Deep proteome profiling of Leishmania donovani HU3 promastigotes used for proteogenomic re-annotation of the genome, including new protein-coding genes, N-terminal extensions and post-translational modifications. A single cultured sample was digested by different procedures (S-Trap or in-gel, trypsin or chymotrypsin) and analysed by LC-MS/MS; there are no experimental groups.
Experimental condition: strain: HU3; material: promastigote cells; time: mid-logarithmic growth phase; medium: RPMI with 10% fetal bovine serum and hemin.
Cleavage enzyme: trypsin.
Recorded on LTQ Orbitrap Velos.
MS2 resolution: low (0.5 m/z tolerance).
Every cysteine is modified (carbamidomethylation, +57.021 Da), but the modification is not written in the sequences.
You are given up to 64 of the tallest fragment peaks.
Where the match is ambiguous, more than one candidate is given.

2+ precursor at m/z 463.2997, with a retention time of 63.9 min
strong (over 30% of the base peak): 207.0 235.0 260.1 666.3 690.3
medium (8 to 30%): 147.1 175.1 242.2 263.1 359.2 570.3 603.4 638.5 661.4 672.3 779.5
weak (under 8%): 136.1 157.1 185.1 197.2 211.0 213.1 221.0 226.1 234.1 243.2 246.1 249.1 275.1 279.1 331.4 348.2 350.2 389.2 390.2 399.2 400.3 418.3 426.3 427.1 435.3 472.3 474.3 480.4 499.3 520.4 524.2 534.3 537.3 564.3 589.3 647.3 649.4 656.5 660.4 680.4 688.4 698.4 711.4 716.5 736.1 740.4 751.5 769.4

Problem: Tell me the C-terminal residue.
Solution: K (lysine).

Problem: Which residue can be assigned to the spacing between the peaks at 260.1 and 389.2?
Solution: The gap is 129.1, which matches glutamate (E), residue mass 129.0.

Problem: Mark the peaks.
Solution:
147.1 → y1 +K
260.1 → y2 +I
389.2 → y3 +E
656.5 → y6 +PLG
480.4 → b4
537.3 → b5 +G
666.3 → b6 +E
779.5 → b7 +I
350.2 → b3-NH3
520.4 → b5-NH3
649.4 → b6-NH3
242.2 → a2 or y2-H2O
638.5 → a6 or y6-H2O

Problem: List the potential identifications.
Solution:
* RLPLGEIK: 0.99

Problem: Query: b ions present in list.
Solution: b4, b5, b6 and b7.